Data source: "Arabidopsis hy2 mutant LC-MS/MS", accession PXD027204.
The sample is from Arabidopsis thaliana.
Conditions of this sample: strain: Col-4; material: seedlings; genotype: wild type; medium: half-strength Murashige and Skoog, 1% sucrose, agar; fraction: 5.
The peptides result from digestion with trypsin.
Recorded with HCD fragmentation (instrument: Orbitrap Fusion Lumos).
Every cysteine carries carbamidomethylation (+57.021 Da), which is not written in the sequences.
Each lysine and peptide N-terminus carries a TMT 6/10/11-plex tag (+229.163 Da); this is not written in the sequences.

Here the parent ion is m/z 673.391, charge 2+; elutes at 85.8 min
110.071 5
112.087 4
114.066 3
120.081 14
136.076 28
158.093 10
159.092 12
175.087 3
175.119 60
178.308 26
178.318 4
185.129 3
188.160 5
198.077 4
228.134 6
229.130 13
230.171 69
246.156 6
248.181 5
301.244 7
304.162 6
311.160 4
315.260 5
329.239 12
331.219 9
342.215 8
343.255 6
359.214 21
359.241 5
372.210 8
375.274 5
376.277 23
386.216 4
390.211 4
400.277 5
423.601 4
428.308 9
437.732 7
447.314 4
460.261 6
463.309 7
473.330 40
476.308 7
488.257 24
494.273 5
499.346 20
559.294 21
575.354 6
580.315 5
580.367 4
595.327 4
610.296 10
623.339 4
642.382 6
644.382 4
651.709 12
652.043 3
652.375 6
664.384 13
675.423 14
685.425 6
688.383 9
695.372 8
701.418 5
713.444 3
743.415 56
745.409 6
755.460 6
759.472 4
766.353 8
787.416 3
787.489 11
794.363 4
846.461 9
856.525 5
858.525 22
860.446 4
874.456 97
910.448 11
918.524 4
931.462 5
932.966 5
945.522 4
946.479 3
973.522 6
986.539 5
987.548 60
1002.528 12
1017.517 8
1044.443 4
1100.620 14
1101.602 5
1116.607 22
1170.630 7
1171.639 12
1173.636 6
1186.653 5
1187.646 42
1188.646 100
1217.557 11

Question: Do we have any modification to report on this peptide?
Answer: None.

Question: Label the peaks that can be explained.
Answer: 112.087 imm R-NH3 | 158.093 y1-NH3 | 175.119 y1 | 229.130 y2-NH3 | 230.171 whole tag | 246.156 y2 | 331.219 a1 | 342.215 y3-NH3 | 359.214 b1 | 359.241 y3 | 460.261 a2 | 488.257 b2 | 559.294 b3 | 664.384 p-H2O^2 | 743.415 b5 | 787.489 y7 | 846.461 a6 | 858.525 y8 | 874.456 b6 | 987.548 b7 | 1100.620 b8

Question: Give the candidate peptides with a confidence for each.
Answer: EEAIAMIIAR
Confidence: 0.99
Next best: n/a

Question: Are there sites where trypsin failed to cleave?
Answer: No, none.

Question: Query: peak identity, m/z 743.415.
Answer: Assignment for m/z 743.415: b5, i.e. the first 5 residues (EEAIA), charge 1+.

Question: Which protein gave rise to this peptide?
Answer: (thale cress) hypothetical protein (At3g04470, A0A384KM82), residues 113 to 122.